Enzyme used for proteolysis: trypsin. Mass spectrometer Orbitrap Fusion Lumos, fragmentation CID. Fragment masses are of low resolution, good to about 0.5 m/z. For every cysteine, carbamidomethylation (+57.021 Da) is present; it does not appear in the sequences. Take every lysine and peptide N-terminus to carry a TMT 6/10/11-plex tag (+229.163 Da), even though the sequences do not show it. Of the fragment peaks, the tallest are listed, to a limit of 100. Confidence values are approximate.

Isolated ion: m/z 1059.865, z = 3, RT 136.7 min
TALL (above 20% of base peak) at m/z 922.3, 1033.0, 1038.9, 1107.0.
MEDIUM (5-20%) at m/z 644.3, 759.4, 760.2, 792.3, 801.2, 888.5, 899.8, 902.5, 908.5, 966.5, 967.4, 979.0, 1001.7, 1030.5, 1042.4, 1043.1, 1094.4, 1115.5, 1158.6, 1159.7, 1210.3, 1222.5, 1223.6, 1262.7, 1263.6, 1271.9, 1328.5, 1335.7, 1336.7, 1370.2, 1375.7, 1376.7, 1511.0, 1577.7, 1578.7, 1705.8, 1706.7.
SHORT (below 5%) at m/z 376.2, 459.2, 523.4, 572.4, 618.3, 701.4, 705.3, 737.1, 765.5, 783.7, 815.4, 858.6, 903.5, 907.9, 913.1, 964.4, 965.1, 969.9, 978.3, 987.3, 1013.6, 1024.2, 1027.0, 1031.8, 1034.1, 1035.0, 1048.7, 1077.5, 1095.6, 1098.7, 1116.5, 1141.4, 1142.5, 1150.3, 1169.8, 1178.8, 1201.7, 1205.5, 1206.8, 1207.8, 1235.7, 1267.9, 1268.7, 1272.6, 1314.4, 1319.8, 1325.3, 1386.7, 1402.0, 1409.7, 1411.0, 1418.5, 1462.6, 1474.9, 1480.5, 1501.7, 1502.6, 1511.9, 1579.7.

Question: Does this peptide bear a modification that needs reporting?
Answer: Yes, record oxidation on M22.

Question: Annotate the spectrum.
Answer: 376.2 -> y1 +K, 523.4 -> y2 +M(ox), 765.5 -> y4 +EI, 966.5 -> y6 +SN, 1222.5 -> y8 +QQ, 1335.7 -> y9 +L, 858.6 -> y12++ +DQH, 1325.3 -> y20++, 644.3 -> b4, 759.4 -> b5 +D, 888.5 -> b6 +E, 1115.5 -> b8 +IN, 1375.7 -> b10 +FL, 1462.6 -> b11 +S, 1577.7 -> b12 +D, 1705.8 -> b13 +Q, 922.3 -> b14++ +H, 979.0 -> b15++ +L, 1042.4 -> b16++ +Q, 1107.0 -> b17++ +Q, 1271.9 -> b20++ +SNE, 1328.5 -> b21++ +I, 618.3 -> y3-H2O, 1077.5 -> y7-NH3, 792.3 -> y11-NH3++ or y11-H2O++, 1262.7 -> b20-H2O++ or b9, 967.4 -> y6 M+1, 1116.5 -> b8 M+1, 1223.6 -> y8 M+1, 1336.7 -> y9 M+1, 1376.7 -> b10 M+1, 1578.7 -> b12 M+1, 1706.7 -> b13 M+1

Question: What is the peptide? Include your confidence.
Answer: IGEDDEINFLSDQHLQQSNEIM(ox)K
Match probability: 99%

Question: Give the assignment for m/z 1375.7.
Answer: The peak at m/z 1375.7 comes from b10, that is, the first 10 residues (IGEDDEINFL), charge 1+.

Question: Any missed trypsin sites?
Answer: None were missed.

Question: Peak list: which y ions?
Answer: y1, y2, y4, y6, y8, y9, y12 and y20.